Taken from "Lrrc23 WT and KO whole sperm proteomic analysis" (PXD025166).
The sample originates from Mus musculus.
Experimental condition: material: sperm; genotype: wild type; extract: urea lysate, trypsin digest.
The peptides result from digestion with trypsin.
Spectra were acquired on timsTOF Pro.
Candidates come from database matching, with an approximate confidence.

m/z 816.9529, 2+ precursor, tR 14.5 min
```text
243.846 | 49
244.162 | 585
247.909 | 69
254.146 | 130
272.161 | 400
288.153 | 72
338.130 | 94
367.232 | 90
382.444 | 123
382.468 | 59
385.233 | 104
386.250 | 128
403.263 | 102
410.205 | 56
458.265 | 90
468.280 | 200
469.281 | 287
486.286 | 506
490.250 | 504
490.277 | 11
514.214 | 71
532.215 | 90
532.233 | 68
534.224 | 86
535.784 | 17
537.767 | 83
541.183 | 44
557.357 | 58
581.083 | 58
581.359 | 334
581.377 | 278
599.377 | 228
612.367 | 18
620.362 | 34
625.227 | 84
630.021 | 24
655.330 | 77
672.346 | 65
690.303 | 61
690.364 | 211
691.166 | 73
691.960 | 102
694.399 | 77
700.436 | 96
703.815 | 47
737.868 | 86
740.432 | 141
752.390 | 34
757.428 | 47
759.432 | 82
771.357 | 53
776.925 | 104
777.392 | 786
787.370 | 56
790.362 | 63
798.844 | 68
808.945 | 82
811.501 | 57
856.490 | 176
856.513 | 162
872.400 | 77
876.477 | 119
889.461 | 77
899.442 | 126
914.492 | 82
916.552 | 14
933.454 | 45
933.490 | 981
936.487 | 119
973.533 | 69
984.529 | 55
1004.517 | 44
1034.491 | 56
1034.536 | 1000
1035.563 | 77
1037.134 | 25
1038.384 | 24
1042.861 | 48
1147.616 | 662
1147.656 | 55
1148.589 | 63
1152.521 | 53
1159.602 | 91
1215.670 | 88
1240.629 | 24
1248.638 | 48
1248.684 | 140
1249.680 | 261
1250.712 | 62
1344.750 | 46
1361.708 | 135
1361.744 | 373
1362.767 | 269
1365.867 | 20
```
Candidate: [+57.0215]-TILTLTGVSSLEDVK, 70%
Assignments: {"490.250": "y4", "690.364": "y6", "777.392": "y7", "876.477": "y8", "933.490": "y9", "1034.536": "y10", "1147.616": "y11", "1248.684": "y12", "1361.744": "y13", "272.161": "b2", "486.286": "b4", "599.377": "b5", "700.436": "b6", "856.513": "b8", "672.346": "y6-H2O", "254.146": "b2-H2O", "367.232": "b3-H2O", "468.280": "b4-H2O", "581.359": "b5-H2O", "244.162": "a2", "288.153": "internal SSL"}